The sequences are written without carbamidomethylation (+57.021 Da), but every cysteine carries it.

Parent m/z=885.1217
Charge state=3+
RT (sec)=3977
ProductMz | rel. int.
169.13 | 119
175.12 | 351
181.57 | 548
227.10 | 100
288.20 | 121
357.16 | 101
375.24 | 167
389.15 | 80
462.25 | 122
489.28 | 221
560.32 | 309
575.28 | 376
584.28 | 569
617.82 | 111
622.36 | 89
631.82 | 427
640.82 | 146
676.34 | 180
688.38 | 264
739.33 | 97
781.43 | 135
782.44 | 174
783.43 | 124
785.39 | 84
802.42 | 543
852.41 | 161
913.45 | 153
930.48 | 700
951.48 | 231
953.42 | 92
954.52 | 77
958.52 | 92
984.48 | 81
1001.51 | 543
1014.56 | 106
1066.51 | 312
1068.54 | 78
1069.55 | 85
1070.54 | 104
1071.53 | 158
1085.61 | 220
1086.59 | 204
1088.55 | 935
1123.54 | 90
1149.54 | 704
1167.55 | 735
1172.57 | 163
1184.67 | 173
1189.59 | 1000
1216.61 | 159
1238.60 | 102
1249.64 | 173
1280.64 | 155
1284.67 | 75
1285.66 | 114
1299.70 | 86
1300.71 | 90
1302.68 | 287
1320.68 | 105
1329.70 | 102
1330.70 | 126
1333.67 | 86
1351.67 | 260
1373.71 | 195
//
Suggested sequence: LPSGPK(+42.01)DDVDTLALTSAQNQANSLR
Confidence: possible, 50%
Other possibilities: (+42.01)-LPSGPKDDVDTLALTSAQNQANSLR (possible, 45%)
The fragments leave the site open.
From protein: Suppressor of mar1-1 protein (SUM1, P46676) | Location: 18-42 | Neutral mass: 2652.343 Da
Matched peaks for the first candidate: [(175.12, "y1"), (288.20, "y2"), (375.24, "y3"), (489.28, "y4"), (560.32, "y5"), (688.38, "y6"), (802.42, "y7"), (930.48, "y8"), (1001.51, "y9"), (1088.55, "y10"), (1189.59, "y11"), (1302.68, "y12"), (1373.71, "y13"), (622.36, "b6"), (852.41, "b8"), (951.48, "b9"), (1066.51, "b10"), (1167.55, "b11"), (584.28, "b11++"), (1280.64, "b12"), (640.82, "b12++"), (1351.67, "b13"), (676.34, "b13++"), (785.39, "y7-NH3"), (913.45, "y8-NH3"), (984.48, "y9-NH3"), (1070.54, "y10-H2O"), (1071.53, "y10-NH3"), (1172.57, "y11-NH3"), (1284.67, "y12-H2O"), (1285.66, "y12-NH3"), (1149.54, "b11-H2O"), (575.28, "b11-H2O++"), (631.82, "b12-H2O++"), (1333.67, "b13-H2O")]

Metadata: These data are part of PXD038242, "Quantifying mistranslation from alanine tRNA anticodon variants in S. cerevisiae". In terms of species, the sample is from Saccharomyces cerevisiae. Sample conditions: material: cells; medium: medium lacking leucine and uracil. Digestion enzyme: trypsin. The fragmentation method was HCD, and the measurements were made on Orbitrap Eclipse.